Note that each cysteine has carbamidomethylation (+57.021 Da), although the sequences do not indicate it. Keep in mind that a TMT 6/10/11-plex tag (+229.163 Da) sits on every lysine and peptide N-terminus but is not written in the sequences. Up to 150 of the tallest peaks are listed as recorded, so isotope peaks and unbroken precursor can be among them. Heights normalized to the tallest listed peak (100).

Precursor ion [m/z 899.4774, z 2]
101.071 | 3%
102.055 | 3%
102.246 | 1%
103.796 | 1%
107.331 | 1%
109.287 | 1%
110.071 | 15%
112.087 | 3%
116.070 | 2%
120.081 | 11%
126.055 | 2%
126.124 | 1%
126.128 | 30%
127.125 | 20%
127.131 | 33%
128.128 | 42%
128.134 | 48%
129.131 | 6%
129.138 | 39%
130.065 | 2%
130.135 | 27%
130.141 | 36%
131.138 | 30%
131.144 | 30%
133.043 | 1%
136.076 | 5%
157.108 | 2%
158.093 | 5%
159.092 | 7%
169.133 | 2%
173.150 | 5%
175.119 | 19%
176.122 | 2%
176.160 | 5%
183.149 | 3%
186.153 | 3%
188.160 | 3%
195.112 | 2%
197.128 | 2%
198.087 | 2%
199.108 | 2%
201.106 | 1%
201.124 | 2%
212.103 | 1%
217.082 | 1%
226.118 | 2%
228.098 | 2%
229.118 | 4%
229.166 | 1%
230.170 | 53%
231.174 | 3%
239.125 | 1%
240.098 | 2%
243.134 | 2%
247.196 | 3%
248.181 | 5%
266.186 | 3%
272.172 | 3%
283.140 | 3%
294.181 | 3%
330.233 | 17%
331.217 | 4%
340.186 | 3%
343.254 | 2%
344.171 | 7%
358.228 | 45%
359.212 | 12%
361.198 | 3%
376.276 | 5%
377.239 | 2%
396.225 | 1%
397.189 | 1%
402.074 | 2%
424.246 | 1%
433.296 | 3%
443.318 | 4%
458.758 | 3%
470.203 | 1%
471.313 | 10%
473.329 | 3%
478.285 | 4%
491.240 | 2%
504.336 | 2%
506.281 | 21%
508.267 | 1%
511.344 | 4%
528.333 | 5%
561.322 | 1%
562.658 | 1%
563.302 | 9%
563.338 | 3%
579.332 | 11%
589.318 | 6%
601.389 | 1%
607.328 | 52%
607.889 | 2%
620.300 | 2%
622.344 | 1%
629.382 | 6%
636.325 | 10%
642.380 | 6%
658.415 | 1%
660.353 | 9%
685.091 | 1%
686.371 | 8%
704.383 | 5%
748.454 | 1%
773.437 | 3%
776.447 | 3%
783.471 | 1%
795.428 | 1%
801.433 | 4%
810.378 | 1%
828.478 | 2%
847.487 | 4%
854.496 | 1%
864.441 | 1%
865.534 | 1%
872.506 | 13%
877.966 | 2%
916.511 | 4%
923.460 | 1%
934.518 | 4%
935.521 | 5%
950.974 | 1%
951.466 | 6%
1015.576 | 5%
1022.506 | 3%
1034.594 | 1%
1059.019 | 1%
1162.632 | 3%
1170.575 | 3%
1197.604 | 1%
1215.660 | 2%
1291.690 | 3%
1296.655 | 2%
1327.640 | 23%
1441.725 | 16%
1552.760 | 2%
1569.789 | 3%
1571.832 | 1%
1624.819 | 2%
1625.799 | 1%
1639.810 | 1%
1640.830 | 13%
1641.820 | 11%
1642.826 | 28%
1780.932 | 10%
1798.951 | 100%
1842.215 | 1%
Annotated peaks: y1 175.119, y2 361.198, y3 508.267, y4 636.325, y6 864.441, y7 951.466, y8 1022.506, y11 1327.640, b1 358.228, b2 471.313, b3 528.333, b4 629.382, b5 776.447, b6 847.487, b7 934.518, b9 1162.632, y1-H2O 157.108, y1-NH3 158.093, y2-NH3 344.171, y3-NH3 491.240, b7-H2O 916.511, b8-H2O 1015.576, a1 330.233, a2 443.318, a4 601.389, a5 748.454, immonium Q 101.071, immonium E 102.055, immonium R-NH3 112.087, immonium F 120.081, immonium W 159.092, intact tag 230.170, tag reporter 126.124, tag reporter 126.128, tag reporter 127.125, tag reporter 127.131, tag reporter 128.128, tag reporter 128.134, tag reporter 129.131, tag reporter 129.138, tag reporter 130.135, tag reporter 130.141, tag reporter 131.138, tag reporter 131.144, y1 M+1 176.122, intact tag M+1 231.174, b7 M+1 935.521
Candidate: QIGTFASVEQFWR
Conf.: high, 99%
Modifications: only the fixed ones | Mass error: -0.6 ppm | Intensity explained: 55% | Bond coverage: 11 of 12 | Species: Homo sapiens | Residues the ladder does not order: V8-E9

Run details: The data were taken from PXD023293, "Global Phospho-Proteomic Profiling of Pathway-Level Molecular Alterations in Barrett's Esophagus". The sample is from Homo sapiens. Sample conditions: material: esophageal biopsy; multiplexed: Barrett's esophagus, paired adjacent normal and non-Barrett's control biopsies. Protease for the digest: trypsin. Spectra from Q Exactive HF-X. Charge deconvolution was applied to those fragments whose charge was readable.